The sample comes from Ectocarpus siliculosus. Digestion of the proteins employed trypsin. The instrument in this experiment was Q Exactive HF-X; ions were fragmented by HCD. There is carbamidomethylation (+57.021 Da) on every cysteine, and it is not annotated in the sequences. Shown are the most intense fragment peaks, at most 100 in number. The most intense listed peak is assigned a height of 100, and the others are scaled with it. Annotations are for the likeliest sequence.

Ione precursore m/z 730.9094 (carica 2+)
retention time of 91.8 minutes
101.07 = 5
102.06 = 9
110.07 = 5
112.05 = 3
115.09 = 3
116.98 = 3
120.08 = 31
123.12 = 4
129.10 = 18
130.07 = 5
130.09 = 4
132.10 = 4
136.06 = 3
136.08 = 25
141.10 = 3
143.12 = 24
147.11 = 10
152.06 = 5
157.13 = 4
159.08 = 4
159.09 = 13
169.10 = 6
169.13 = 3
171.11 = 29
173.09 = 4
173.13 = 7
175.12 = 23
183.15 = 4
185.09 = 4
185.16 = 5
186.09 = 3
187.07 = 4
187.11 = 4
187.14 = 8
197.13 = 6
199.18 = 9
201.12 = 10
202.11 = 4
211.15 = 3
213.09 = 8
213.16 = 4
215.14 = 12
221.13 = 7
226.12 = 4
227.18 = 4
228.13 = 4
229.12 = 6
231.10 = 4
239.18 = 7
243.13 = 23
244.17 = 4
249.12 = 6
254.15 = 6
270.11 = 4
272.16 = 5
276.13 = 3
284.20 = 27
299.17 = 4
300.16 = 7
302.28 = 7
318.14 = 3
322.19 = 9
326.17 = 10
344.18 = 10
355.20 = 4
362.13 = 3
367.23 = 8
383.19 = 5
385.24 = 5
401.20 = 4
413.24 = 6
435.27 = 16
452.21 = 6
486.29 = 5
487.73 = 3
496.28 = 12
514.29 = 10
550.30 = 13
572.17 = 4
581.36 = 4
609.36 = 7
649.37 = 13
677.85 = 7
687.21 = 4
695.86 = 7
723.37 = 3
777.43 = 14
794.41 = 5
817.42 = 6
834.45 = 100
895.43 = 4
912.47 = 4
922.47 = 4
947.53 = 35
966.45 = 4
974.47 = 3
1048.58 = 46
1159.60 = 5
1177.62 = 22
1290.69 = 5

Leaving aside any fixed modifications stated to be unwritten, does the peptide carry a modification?
Nope.

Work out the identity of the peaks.
  175.12 y1 +R
  322.19 y2 +F
  435.27 y3 +I
  550.30 y4 +D
  649.37 y5 +V
  777.43 y6 +Q
  834.45 y7 +G
  947.53 y8 +I
  1048.58 y9 +T
  1177.62 y10 +E
  1290.69 y11 +L
  171.11 b2 +GL
  284.20 b3 +L
  413.24 b4 +E
  514.29 b5 +T
  817.42 y7-NH3
  1159.60 y10-H2O
  496.28 b5-H2O
  609.36 b6-H2O
  143.12 a2
  385.24 a4
  486.29 a5
  186.09 internal GQ
  187.14 internal TI-CO
  197.13 internal TI-H2O
  199.18 internal LL-CO
  201.12 internal DI-CO
  213.09 internal ET-H2O
  215.14 internal TI
  227.18 internal LL
  228.13 internal QV
  229.12 internal DI
  231.10 internal ET
  243.13 internal LE
  254.15 internal TIG-H2O
  272.16 internal TIG
  299.17 internal IGQ
  326.17 internal LET-H2O
  344.18 internal LET
  401.20 internal ETIG
  101.07 immonium Q
  102.06 immonium E
  120.08 immonium F

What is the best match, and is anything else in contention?
  GLLETIGQVDIFR: 99%

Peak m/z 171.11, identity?
The m/z 171.11 peak is b2, meaning the first 2 residues (GL), charge 1+.

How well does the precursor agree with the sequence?
The theoretical m/z is 730.9090, which gives an error of +0.5 ppm.